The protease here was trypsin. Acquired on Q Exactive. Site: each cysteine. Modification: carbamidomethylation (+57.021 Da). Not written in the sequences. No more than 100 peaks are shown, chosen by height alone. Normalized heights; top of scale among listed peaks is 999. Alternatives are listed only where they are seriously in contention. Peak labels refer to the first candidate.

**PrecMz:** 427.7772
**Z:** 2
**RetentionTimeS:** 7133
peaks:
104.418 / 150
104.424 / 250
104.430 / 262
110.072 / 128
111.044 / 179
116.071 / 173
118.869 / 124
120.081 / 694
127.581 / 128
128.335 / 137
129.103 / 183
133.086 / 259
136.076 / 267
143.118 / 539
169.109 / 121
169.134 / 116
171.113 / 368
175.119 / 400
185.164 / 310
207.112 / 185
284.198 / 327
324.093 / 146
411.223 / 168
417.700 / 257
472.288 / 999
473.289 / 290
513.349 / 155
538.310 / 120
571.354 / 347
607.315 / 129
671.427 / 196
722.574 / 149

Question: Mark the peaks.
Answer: 143.118: a2; 171.113: b2; 175.119: y1; 284.198: b3; 472.288: y4; 473.289: y4+i; 571.354: y5

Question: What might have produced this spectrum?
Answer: GLLVPVTR
Match confidence: almost certain, 99%

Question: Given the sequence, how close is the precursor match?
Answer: Calculated m/z 427.7765 implies an error of +1.5 ppm.

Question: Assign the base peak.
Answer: Assignment for m/z 472.288: y4, i.e. the last 4 residues (PVTR), charge 1+.

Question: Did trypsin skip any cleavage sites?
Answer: It has none.

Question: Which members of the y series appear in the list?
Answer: y1, y4 and y5.